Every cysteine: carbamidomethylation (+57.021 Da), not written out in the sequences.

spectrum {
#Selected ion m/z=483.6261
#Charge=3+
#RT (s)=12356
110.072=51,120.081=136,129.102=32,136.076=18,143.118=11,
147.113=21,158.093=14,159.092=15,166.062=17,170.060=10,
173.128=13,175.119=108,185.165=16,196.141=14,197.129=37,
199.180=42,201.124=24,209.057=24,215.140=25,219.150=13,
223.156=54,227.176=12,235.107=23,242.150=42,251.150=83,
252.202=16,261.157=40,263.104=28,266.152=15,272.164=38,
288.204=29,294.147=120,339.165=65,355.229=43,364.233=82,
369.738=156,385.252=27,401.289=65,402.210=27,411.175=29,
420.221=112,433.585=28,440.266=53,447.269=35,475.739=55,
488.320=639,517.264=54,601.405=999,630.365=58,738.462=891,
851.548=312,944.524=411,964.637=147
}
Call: ENLQLLHISLLR 99%
Elemental formula: C65H113N19O18; Mass error: +3.7 ppm; Explained intensity: 78%; Organism: Toxoplasma gondii; Observed mass: 1447.856 Da; Order not fixed by the main ion series: E1-Q4
Identified fragments: 601.405 -> y5; 738.462 -> y6; 488.320 -> y4; 944.524 -> b8-17; 851.548 -> y7; 369.738 -> y6^2; 964.637 -> y8; 175.119 -> y1; 251.150 -> LH internal; 364.233 -> LLH internal; 401.289 -> y3; 339.165 -> b3-18; 223.156 -> LH-28 internal; 110.072 -> imm(H); 199.180 -> LL-28 internal; 242.150 -> LQ internal; 288.204 -> y2; 201.124 -> IS internal; 158.093 -> y1-17; 173.128 -> IS-28 internal; 227.176 -> LL internal

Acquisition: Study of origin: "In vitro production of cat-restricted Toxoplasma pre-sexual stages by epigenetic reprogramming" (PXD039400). The study's record names Homo sapiens and Toxoplasma gondii RH. Recorded for this sample: strain: RH AP2XII-1 mAID / AP2XI-2 mAID; material: infected human foreskin fibroblast cells; genotype: AP2XII-1 and AP2XI-2 conditional double knockdown (auxin-inducible degron); treatment: indole-3-acetic acid (AP2 depletion); time: 48 h; medium: DMEM with 10% fetal bovine serum. Enzyme: trypsin. Spectrometer: Q Exactive HF.